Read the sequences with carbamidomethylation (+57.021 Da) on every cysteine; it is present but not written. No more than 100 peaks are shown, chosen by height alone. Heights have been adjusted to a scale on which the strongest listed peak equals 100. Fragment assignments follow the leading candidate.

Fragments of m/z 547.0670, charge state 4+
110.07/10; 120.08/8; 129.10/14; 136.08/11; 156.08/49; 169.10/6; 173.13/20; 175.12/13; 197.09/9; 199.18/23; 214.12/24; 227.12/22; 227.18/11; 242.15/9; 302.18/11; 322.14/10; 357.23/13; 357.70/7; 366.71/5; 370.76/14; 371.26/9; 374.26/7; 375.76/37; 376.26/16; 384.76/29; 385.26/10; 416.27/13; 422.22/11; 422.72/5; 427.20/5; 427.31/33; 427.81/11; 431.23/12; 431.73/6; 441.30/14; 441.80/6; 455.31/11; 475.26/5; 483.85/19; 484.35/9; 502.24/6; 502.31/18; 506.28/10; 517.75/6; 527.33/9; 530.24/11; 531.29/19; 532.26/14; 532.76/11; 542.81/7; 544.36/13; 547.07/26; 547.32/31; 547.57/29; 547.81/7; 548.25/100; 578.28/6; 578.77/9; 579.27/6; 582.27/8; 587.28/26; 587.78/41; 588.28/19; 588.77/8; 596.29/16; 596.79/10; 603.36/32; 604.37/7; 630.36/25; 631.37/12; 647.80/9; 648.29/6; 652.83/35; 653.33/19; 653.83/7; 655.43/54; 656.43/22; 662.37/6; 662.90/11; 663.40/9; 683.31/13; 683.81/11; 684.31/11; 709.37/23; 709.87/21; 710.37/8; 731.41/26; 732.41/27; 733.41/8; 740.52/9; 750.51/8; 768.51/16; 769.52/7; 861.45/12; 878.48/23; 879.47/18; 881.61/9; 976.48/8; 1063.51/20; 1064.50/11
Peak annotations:
y3: 374.26
y4: 502.31
y5: 603.36
y5^2+: 302.18
y6: 732.41
y6^2+: 366.71
y7: 861.45
y7^2+: 431.23
y8: 976.48
y9: 1063.51
y9^2+: 532.26
y10^2+: 596.29
y11^2+: 652.83
y12^2+: 709.37
b3: 357.23
b5: 527.33
b6: 655.43
b7: 768.51
b7^2+: 384.76
b8: 881.61
b8^2+: 441.30
b12^2+: 662.90
y1-18: 129.10
y6-18^2+: 357.70
y7-18^2+: 422.22
y10-18^2+: 587.28
y10-17^2+: 587.78
b7-18: 750.51
b7-18^2+: 375.76
a2: 173.13
a7: 740.52
parent-17^4+: 542.81
parent^4+: 547.07
int. IL-28: 199.18
int. IL: 227.18
int. IQ: 242.15
int. RIGK: 455.31
b7-18^2+ M+1: 376.26
b7^2+ M+1: 385.26
y7-18^2+ M+1: 422.72
y7^2+ M+1: 431.73
b8^2+ M+1: 441.80
y9^2+ M+1: 532.76
parent^4+ M+1: 547.32
parent^4+ M+2: 547.57
parent^4+ M+3: 547.81
y10-17^2+ M+1: 588.28
y10-17^2+ M+2: 588.77
y10^2+ M+1: 596.79
y11^2+ M+1: 653.33
b6 M+1: 656.43
b12^2+ M+1: 663.40
y12^2+ M+1: 709.87
y12^2+ M+2: 710.37
y6 M+1: 733.41
b7 M+1: 769.52
y9 M+1: 1064.50
Possible peptides:
- SIRIGKILIQSDEETQRAK, 0.99
PTMs: none | Elemental formula: C93H165N29O31 | Theoretical neutral mass: 2184.2226 Da | Error: +7.4 ppm | Explained intensity: 58% | Bonds covered: 13 of 18 | Residues whose order the peaks leave open: S1-R3, I4-G5, R17-K19

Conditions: The analysed material came from Homo sapiens. The peptides result from digestion with trypsin. Fragmentation by HCD.